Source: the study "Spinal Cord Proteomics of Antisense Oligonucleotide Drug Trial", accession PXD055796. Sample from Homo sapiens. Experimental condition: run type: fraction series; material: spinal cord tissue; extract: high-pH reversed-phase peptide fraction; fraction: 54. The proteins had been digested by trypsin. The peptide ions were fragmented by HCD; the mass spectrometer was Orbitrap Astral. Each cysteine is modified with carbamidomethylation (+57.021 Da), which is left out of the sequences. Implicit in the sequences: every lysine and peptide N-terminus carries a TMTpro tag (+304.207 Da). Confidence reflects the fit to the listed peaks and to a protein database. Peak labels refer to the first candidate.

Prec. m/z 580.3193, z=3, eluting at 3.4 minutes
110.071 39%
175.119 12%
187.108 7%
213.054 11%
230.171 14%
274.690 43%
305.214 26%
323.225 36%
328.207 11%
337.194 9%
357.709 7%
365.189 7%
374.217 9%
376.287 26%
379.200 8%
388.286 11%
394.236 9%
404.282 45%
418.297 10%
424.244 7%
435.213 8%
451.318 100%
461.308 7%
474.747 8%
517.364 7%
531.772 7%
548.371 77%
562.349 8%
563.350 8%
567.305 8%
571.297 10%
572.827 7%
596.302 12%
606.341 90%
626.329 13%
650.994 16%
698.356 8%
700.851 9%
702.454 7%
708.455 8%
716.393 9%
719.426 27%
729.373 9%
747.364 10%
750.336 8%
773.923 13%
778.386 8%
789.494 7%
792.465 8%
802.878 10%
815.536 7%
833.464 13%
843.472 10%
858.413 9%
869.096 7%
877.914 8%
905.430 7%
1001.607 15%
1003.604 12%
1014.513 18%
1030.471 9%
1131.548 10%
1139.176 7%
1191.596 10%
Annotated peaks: y1 (451.318), b3 (606.341), y2 (548.371), b1 (404.282), y2^2 (274.690), b4 (719.426), whole tag (305.214), a1 (376.287), b5 (833.464), b8 (1191.596), y7^2 (567.305)
Proposed peptide: VSDINDNEPK - near certain
Formula: C62[13C]14H125N15[15N]4O26
Theoretical neutral mass: 1737.9394 Da
Cleavages seen: 6 of 9
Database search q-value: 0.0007
Species: Homo sapiens